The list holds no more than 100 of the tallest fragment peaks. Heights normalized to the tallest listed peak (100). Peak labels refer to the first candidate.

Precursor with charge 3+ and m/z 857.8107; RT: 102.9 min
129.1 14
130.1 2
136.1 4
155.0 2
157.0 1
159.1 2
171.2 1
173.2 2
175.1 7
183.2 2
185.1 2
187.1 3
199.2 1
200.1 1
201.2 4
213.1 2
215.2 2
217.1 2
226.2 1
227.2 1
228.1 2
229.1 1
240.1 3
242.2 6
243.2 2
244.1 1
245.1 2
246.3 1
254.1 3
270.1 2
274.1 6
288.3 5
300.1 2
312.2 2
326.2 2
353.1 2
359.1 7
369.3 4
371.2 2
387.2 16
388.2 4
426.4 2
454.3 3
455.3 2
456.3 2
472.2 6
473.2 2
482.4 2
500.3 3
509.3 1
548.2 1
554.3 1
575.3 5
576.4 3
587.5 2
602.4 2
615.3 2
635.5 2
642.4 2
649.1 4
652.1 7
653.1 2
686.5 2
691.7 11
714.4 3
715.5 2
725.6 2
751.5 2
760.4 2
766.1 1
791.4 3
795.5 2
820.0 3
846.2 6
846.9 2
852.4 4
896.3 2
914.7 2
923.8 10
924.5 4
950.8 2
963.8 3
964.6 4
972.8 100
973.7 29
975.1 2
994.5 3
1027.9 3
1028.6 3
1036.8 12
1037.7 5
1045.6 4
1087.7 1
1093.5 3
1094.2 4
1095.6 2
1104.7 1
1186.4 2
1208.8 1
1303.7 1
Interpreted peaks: y1 +R = 175.1, y4 +MLR = 575.3, y15^2 = 846.2, y17^2 +GV = 923.8, y18^2 +P = 972.8, y19^2 +K = 1036.8, y19^3 = 691.7, y22^2 +GEI = 1186.4, b2 +LS = 201.2, b4 +GE = 387.2, b5 +I = 500.3, b13^2 = 635.5, b3-H2O = 240.1, b4-H2O = 369.3, b5-H2O = 482.4, b10-H2O = 964.6, a2 = 173.2, b4 M+1 = 388.2
Matches:
- LSGEIKPGVTATDVVLTVTDMLRR - 0.99
Chemical formula: C111H195N31O36S; Mass error: +0.0 ppm; Bond coverage: 9 of 23; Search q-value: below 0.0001; From protein: Aconitate hydratase A (acnA, A0QX20); Protein positions: 253-276; Species: Mycolicibacterium smegmatis; Neutral mass: 2570.410 Da; Residues whose order the peaks leave open: L1-S2, G3-E4, G8-V9, T10-D13, V14-D20, M21-R23

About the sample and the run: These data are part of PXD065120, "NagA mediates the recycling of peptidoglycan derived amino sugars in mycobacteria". In terms of species, the sample is from Mycolicibacterium smegmatis. Conditions of this sample: material: whole cells; medium: Middlebrook 7H9; time: mid-exponential phase (OD600 0.8); genotype: nagA deletion mutant. The proteins had been digested by trypsin. Instrument = Orbitrap Fusion. Low-resolution MS/MS; allow 0.5 m/z on fragment masses.